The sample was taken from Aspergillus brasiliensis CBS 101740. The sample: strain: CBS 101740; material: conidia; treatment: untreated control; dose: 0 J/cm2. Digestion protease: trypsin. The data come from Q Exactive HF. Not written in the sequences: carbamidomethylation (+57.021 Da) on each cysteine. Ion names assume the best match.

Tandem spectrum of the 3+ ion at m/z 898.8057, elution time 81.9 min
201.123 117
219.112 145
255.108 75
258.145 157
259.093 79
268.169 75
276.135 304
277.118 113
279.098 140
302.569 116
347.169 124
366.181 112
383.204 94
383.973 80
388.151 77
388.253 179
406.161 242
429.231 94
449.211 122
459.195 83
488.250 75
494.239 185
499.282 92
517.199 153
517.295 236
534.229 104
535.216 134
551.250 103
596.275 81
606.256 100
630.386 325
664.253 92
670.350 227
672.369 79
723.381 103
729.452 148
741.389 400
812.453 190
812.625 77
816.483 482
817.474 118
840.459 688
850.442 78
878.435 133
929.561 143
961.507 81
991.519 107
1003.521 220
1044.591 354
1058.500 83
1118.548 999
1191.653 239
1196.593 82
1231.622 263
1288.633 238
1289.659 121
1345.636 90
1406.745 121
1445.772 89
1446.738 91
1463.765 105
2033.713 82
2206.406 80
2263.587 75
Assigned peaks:
| m/z | ion |
|---|---|
| 388.253 | y3 |
| 517.295 | y4 |
| 630.386 | y5 |
| 729.452 | y6 |
| 816.483 | y7 |
| 929.561 | y8 |
| 1044.591 | y9 |
| 1191.653 | y10 |
| 1406.745 | y13 |
| 1463.765 | y14 |
| 670.350 | b6 |
| 741.389 | b7 |
| 840.459 | b8 |
| 1003.521 | b9 |
| 1118.548 | b10 |
| 1231.622 | b11 |
| 1288.633 | b12 |
| 258.145 | y2-NH3 |
| 499.282 | y4-H2O |
| 1445.772 | y14-H2O |
| 1446.738 | y14-NH3 |
| 723.381 | b7-H2O |
| 201.123 | internal IS |
| 279.098 | internal YD |
| 429.231 | internal SVLE |
Candidates, best first:
1. EADRVVAVYDLGGGTFDISVLEIQK - confident
Modifications: none
Explained intensity: 59%
Backbone bonds with an ion: 15 of 24
From protein: Iron-sulfur cluster biogenesis chaperone, mitochondrial (ASPBRDRAFT_43214, A0A1L9UJH7)
Residues: 226-250
Stretches of unproven order: E1-V6, G13-T15, I23-K25